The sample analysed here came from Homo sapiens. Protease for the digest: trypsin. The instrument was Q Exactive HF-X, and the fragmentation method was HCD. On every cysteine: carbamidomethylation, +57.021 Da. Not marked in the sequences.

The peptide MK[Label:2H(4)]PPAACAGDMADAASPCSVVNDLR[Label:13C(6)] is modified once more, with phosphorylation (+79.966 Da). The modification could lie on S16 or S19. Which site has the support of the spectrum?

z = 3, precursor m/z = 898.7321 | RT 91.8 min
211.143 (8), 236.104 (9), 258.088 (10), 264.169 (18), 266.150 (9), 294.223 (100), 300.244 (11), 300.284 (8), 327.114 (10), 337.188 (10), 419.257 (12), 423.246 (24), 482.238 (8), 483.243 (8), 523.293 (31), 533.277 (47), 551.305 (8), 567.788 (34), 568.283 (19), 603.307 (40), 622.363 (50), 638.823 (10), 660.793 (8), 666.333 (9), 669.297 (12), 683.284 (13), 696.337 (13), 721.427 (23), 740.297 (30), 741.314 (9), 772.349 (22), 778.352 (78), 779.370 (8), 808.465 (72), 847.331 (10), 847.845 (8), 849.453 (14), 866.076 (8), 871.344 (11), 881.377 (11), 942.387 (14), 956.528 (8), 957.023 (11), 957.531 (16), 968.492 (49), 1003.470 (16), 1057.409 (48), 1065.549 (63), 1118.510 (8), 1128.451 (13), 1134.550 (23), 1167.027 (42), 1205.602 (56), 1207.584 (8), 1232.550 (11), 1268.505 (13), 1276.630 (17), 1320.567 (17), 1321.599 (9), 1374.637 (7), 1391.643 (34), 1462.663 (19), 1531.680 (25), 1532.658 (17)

Supporting ion data: y7 at 808.465, y8 at 968.492 and y9 at 1065.549. Fit: S16, not S19. MK[Label:2H(4)]PPAACAGDMADAAS[Phospho]PCSVVNDLR[Label:13C(6)], modified at S16.

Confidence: 99%
Explained peaks: {"264.17": "b2", "266.15": "int PPA", "294.22": "y2", "337.19": "int PPAA", "523.29": "y4", "533.28": "y9^2", "567.79": "y10-98^2", "603.31": "y11-98^2", "622.36": "y5", "638.82": "y12-98^2", "660.79": "b13^2", "696.34": "y13-98^2", "721.43": "y6", "808.47": "y7", "866.08": "precursor-98^3", "968.49": "y8", "1003.47": "b10", "1065.55": "y9", "1118.51": "y22-98^2", "1134.55": "y10-98", "1167.03": "y23-98^2", "1205.60": "y11-98", "1232.55": "y10", "1276.63": "y12-98", "1320.57": "b13", "1374.64": "y12", "1462.66": "b15", "1531.68": "b16-98"}